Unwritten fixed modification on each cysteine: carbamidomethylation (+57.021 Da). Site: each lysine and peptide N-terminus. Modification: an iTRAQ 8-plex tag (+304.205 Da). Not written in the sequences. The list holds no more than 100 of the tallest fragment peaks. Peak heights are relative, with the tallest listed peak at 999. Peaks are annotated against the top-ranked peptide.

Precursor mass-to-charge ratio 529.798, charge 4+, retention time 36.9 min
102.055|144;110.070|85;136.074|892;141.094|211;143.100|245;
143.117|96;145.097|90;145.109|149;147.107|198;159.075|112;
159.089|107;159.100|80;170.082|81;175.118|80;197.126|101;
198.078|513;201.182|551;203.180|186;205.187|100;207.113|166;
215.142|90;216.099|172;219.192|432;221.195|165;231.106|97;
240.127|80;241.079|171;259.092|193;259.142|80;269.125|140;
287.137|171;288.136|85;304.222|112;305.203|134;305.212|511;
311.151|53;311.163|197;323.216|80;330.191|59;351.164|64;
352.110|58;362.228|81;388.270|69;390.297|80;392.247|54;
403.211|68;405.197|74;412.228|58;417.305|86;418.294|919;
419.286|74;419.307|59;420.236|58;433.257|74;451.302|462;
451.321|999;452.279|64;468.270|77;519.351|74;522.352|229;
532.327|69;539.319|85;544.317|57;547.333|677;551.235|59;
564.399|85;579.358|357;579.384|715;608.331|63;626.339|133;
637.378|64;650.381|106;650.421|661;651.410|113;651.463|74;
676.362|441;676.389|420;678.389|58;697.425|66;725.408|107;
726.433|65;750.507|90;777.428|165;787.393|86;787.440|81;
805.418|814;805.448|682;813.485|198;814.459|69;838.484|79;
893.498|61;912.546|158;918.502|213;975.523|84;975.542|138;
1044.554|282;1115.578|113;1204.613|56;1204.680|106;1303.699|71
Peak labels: 102.055 = imm(E), 136.074 = imm(Y), 159.075 = internal-SA, 241.079 = internal-EE-H2O, 259.092 = internal-EE, 305.212 = whole tag, 390.297 = a1, 418.294 = b1, 451.321 = y1, 519.351 = a2, 522.352 = y2, 547.333 = b2, 579.384 = y3, 650.421 = y4, 676.389 = b3, 777.428 = a4, 805.418 = b4, 813.485 = y5, 912.546 = y6, 918.502 = b5, 975.523 = b6, 1044.554 = b7-H2O, 1115.578 = b8-H2O, 1204.613 = b9, 1303.699 = b10
Rank 1: IEEELGSAAVYAGAK, probability 0.99
Calculated mass: 2115.1673 Da
Intensity explained: 47%
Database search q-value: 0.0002
Residues the ladder does not order: S7-A9

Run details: The sample analysed here came from Arachis hypogaea. Experimental condition: run type: fraction series; material: shell; extract: high-pH reversed-phase peptide fraction; itraq channels: mixed treatment conditions. Proteins were cut into peptides with trypsin. Instrument used: TripleTOF 5600.